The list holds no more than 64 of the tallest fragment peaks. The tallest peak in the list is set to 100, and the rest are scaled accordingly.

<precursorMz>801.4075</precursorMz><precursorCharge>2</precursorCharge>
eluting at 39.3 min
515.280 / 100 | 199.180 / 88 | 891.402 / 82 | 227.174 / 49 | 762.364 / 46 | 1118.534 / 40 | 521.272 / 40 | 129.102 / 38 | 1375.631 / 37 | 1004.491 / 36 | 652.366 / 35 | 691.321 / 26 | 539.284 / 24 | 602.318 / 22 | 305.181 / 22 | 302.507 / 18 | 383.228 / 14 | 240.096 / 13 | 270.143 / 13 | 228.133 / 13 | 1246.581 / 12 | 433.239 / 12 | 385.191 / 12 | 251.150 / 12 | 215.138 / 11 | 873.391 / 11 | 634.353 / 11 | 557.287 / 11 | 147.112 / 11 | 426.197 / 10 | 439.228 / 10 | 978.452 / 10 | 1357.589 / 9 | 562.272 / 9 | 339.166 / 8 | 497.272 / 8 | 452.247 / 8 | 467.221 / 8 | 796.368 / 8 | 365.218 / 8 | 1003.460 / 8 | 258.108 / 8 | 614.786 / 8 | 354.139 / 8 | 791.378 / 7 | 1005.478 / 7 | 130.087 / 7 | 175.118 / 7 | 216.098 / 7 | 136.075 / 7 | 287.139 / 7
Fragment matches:
147.112 y1 +K
305.181 y3 +TG
433.239 y4 +Q
562.272 y5 +E
691.321 y6 +E
762.364 y7 +A
891.402 y8 +E
1004.491 y9 +I
1118.534 y10 +N
1246.581 y11 +Q
1375.631 y12 +E
227.174 b2 +LI
129.102 y1-H2O
130.087 y1-NH3
873.391 y8-H2O
614.786 y11-H2O^2
199.180 a2
228.133 int. NI
240.096 int. EQ-H2O
258.108 int. EQ
Interpretation: LIEQNIEAEEQTGK (prob. 99%)
Chemical formula: C67H112N18O27; Backbone bonds with an ion: 11 of 13; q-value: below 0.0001; Precursor neutral mass: 1600.800 Da; Residues whose order the peaks leave open: T12-G13

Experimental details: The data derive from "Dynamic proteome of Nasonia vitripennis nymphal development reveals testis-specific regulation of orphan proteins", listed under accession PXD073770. Species: Nasonia vitripennis. The digesting enzyme was trypsin. Note that the instrument was Q Exactive HF.